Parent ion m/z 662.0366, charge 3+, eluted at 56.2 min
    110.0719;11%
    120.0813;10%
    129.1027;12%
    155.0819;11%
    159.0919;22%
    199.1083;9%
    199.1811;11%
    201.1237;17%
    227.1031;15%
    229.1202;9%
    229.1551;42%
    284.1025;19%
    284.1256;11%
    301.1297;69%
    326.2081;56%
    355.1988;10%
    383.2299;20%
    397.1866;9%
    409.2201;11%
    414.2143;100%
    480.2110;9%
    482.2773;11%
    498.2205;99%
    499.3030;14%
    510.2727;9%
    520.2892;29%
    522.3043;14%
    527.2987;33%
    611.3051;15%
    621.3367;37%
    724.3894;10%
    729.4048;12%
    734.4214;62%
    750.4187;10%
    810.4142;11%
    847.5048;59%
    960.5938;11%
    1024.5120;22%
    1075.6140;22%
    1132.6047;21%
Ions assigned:
110.0719,imm H
155.0819,int. GP
159.0919,imm W
199.1083,int. PE-CO
201.1237,int. DI-CO
227.1031,int. PE
229.1202,int. DI
229.1551,y2
284.1025,b2-NH3
284.1256,int. PEG
301.1297,b2
326.2081,y3
383.2299,y4
397.1866,b3-NH3
409.2201,int. ITHG
414.2143,b3
498.2205,int. PEGVD
499.3030,a4
510.2727,b4-NH3
520.2892,y5
527.2987,b4
611.3051,int. PEGVDI
621.3367,y6
729.4048,y14^2
734.4214,y7
810.4142,b7
847.5048,y8
960.5938,y9
1024.5120,b9
1075.6140,y10
Likeliest peptide: WNLIPEGVDILITHGPPL (99%)
Mods: none
Chemical formula: C94H146N22O25
Calculated monoisotopic mass: 1983.0829 Da
Mass error: +2.5 ppm
Backbone bonds with an ion: 13 of 17
Source protein: Metallophosphoesterase domain-containing protein 1 (MPPED1, O15442)
Observed mass: 1983.088 Da

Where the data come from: The sample originates from Homo sapiens. Spectra were acquired by HCD fragmentation.